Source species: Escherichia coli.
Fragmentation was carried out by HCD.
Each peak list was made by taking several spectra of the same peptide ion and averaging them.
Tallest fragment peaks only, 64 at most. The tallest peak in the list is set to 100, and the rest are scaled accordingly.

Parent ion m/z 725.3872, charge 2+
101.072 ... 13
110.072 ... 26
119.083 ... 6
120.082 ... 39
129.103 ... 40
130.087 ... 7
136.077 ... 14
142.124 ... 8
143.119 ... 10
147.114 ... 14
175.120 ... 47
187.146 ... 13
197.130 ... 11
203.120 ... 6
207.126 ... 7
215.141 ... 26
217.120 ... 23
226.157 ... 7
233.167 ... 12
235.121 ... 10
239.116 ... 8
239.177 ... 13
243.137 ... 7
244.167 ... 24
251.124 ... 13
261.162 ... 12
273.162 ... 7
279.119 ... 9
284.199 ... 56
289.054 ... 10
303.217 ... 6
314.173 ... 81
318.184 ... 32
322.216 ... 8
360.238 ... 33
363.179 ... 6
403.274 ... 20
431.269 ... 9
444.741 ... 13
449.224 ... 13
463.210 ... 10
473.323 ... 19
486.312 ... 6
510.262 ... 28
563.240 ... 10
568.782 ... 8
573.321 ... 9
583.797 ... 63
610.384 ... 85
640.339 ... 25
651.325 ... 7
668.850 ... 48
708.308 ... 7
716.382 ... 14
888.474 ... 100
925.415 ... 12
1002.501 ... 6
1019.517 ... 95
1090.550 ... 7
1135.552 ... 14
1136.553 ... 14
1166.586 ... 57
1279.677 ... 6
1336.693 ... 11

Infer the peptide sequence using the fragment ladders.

Taking the precursor at m/z 725.3872 with its charge of 2+, we get a neutral mass of 1448.760 Da.

y ladder from the C-terminus, baseline water + proton = 19.018:
y1 175.120: +156.102 = R
y2 303.217: +128.097 = K
y3 360.238: +57.021 = G
y4 473.323: +113.085 = L/I
y5 610.384: +137.061 = H
y7 888.474: +278.090 = perhaps D + Y, or F + M, or M + M(+15.99) (order unknown)
y8 1019.517: +131.043 = M
y9 1166.586: +147.069 = F
y10 1279.677: +113.091 = L/I
y11 1336.693: +57.016 = G
The last y ion falls 113.07 short of MH+, which corresponds to L/I

Starting from a proton (1.007), the b series reads from the N-terminus:
b ion 284.199: +283.192 = a gap, not read here
b ion 431.269: +147.070 = F
b ion 1090.550: +659.281 = a gap, not read here
Gap from the last b ion to MH+ - H2O: 341.21 = a gap, not read here

These singly charged ions give only part of the sequence: LGLFM[278.090 Da]HLGKR. I and L are not distinguished.

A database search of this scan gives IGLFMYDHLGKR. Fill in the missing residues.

278.090 = YD (calculated 278.090)
Calculated mass 1448.760 Da; observed 1448.760 Da.

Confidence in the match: confident, 99%
Fragment ions: 888.474 (y7) | 1019.517 (y8) | 610.384 (y5) | 583.797 (y9(2+)) | 1166.586 (y9) | 284.199 (b3) | 668.850 (y11(2+)) | 175.120 (y1) | 120.082 (F immonium) | 360.238 (y3) | 318.184 (int. GLF) | 510.262 (y8(2+)) | 110.072 (H immonium) | 640.339 (y10(2+)) | 403.274 (a4) | 473.323 (y4) | 716.382 (precursor-H2O(2+)) | 136.077 (Y immonium) | 251.124 (int. FM-CO) | 444.741 (y7(2+)) | 449.224 (int. GLFM) | 261.162 (int. LF) | 233.167 (int. LF-CO) | 1336.693 (y11) | 143.119 (a2) | 279.119 (int. FM) | 431.269 (b4) | 1090.550 (b9) | 303.217 (y2) | 1279.677 (y10)